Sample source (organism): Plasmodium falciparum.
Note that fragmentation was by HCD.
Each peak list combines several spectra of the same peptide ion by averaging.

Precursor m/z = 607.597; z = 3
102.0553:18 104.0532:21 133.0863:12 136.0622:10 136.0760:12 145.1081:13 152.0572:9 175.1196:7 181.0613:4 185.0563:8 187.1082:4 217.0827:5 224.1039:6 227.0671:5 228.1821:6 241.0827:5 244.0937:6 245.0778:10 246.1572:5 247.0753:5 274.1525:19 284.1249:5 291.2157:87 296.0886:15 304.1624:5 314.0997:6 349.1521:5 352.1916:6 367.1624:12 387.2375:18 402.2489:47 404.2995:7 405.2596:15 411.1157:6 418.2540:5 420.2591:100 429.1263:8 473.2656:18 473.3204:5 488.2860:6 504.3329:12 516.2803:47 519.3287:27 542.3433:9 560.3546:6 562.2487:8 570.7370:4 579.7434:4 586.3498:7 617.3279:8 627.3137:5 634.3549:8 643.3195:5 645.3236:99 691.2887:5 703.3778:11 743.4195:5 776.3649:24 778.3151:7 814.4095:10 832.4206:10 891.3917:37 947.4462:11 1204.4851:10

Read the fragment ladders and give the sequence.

Neutral mass 1819.769 Da (precursor m/z 607.597, 3+).

Starting from water plus a proton (19.018), the y series reads from the C-terminus:
y1 291.2157: +272.1979 = K(+144.10)
y2 420.2591: +129.0434 = E
y3 519.3287: +99.0696 = V
y4 634.3549: +115.0262 = D
Gap from the last y ion to MH+: 1186.42 = unidentified residues

b series, read from the N-terminus, starting from a proton (1.007):
b1 274.1525: +273.1452 = E with the terminal +144.10
b2 387.2375: +113.0850 = L/I
b3 516.2803: +129.0428 = E
b4 645.3236: +129.0433 = E
b5 776.3649: +131.0413 = M
b6 891.3917: +115.0268 = D

Joining the ladders at b 891.3917 and y 634.3549: 296.04 = unidentified residues

Reading, N- to C-terminus: [+144.1021]-ELEEMD[296.04]DVEK[+144.1021] (unresolved stretches are given as masses). I and L are not distinguished.

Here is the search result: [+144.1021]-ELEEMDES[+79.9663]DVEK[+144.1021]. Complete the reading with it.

Gap 296.04 -> ES[+79.9663] (296.041)
Calculated mass 1819.768 Da; observed 1819.769 Da.

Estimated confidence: confident, 99%
Fragment matches: 291.2157 -> y1, 420.2591 -> y2, 519.3287 -> y3, 634.3549 -> y4, 274.1525 -> b1, 387.2375 -> b2, 516.2803 -> b3, 645.3236 -> b4, 776.3649 -> b5, 891.3917 -> b6, 402.2489 -> y2-H2O, 617.3279 -> y4-NH3, 703.3778 -> y5-H3PO4, 352.1916 -> y5-H3PO4²⁺, 832.4206 -> y6-H3PO4, 947.4462 -> y7-H3PO4, 627.3137 -> b4-H2O, 1204.4851 -> b9-H3PO4, 246.1572 -> a1, 488.2860 -> a3, 217.0827 -> int(DE-CO), 227.0671 -> int(DE-H2O), 245.0778 -> int(DE), 247.0753 -> int(MD), 102.0553 -> imm(E), 104.0532 -> imm(M), 145.1081 -> intact tag